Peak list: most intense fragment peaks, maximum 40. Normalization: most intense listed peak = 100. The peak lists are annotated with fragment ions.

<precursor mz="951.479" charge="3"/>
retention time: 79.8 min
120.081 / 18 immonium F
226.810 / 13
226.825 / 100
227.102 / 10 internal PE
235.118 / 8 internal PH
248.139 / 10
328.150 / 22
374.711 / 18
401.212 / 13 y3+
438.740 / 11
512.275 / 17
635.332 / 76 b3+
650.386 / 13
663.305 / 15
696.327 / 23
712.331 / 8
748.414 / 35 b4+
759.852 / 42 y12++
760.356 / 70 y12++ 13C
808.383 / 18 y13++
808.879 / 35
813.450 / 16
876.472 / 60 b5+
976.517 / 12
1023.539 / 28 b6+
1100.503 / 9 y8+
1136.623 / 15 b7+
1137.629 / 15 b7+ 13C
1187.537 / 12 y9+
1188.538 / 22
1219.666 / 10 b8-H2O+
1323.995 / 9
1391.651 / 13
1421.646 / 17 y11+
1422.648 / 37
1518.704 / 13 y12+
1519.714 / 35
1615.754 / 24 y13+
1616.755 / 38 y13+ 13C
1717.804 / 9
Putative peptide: [+304.2071]-NSEIQFLTPPPHSYYEMIPER (75%); alternatively [+304.2071]-NSEIQFLTPPPHSYYEMLPER (20%)

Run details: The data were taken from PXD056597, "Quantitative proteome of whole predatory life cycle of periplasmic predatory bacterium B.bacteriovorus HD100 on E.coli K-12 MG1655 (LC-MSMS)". In terms of species, the sample is from Bdellovibrio bacteriovorus HD100. Sample details: strain: HD100 and K-12 MG1655; material: cell pellet; genotype: wild type; medium: Ca/HEPES buffer. Protease for the digest: trypsin. Spectrometer: Orbitrap Fusion Lumos.